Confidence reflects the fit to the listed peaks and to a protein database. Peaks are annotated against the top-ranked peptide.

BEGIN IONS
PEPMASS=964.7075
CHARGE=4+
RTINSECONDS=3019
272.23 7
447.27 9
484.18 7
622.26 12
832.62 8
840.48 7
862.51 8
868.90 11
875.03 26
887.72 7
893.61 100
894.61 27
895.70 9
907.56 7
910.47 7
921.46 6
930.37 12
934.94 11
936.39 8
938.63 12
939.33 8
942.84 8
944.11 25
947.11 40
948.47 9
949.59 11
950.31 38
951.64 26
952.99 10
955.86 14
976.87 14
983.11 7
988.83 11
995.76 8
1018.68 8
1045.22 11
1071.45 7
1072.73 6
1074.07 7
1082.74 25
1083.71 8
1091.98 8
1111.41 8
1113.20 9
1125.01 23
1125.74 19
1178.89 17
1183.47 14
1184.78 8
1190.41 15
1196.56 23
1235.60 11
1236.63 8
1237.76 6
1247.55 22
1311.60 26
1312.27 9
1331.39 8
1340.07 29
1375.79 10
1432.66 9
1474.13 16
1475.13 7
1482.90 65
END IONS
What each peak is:
* 272.23 = y2
* 484.18 = y4
* 893.61 = y8
* 447.27 = y8^2
* 1178.89 = y11
* 1235.60 = y12
* 862.51 = b8
* 832.62 = b15^2
* 1082.74 = b20^2
* 1111.41 = b21^2
* 1183.47 = b23^2
* 1247.55 = b24^2
* 1311.60 = b25^2
* 1340.07 = b26^2
* 988.83 = b29^3
* 1432.66 = y28^2 or b13-17
* 894.61 = y8+i
Putative peptide: AQINHNIAMQN[+0.9840]GRVDGSNLEGGSQQGPSTPPNTPDPR (0.30)
Observed mass: 3854.801 Da

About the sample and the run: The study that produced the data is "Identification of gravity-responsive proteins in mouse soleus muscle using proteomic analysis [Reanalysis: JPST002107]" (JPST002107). Material from Mus musculus was analysed. Proteomic study of mouse soleus muscle under altered gravity (spaceflight, hypergravity and hindlimb unloading) to find gravity-responsive proteins linked to muscle and bone loss. Muscles from male C57BL/6J mice were analysed against matched controls, and soluble and insoluble protein fractions appear to have been measured separately. The proteins had been digested by trypsin. Instrument | LTQ Orbitrap Elite. Low-resolution MS/MS; allow 0.5 m/z on fragment masses.